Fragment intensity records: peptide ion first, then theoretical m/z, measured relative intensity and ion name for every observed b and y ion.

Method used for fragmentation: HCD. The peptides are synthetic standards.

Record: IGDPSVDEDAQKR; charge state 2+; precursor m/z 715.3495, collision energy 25
171.113|43 [b2]
175.119|161 [y1]
286.140|412 [b3]
303.214|89 [y2]
383.193|80 [b4]
431.272|67 [y3]
470.225|126 [b5]
480.741|45 [y8^2]
502.310|300 [y4]
524.257|104 [y9^2]
569.293|358 [b6]
572.783|10000 [y10^2]
617.337|210 [y5]
630.297|1157 [y11^2]
658.807|879 [y12^2]
684.320|291 [b7]
746.379|531 [y6]
813.362|65 [b8]
861.406|1323 [y7]
928.389|153 [b9]
960.474|248 [y8]
1047.506|308 [y9]
1127.485|37 [b11]
1144.559|403 [y10]
1255.580|47 [b12]
1259.586|31 [y11]
1316.608|89 [y12]

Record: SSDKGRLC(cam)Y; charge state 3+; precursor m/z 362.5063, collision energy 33
175.071|3628 [b2]
182.081|4116 [y1]
316.162|4126 [b6^2]
342.112|1295 [y2]
372.704|717 [b7^2]
398.710|1798 [y6^2]
452.719|313 [b8^2]
456.224|986 [y7^2]
499.740|1298 [y8^2]
611.297|634 [y4]
631.316|763 [b6]
668.318|10000 [y5]
744.400|301 [b7]
796.413|2258 [y6]
911.440|331 [y7]

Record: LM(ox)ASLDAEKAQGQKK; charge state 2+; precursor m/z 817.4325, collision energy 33
147.113|1146 [y1]
261.127|10000 [b2]
275.208|2737 [y2]
332.164|3621 [b3]
419.196|1919 [b4]
460.288|3416 [y4]
494.283|492 [y9^2]
532.280|606 [b5]
551.796|764 [y10^2]
588.346|2004 [y5]
608.338|1572 [y11^2]
647.307|980 [b6]
651.854|2971 [y12^2]
659.383|4927 [y6]
687.373|5171 [y13^2]
760.891|2686 [y14^2]
787.478|4082 [y7]
847.387|394 [b8]
916.521|2462 [y8]
987.558|6353 [y9]
1046.519|405 [b10]
1102.585|7700 [y10]
1174.577|409 [b11]
1215.669|3982 [y11]
1302.701|4436 [y12]
1359.657|469 [b13]
1373.738|6143 [y13]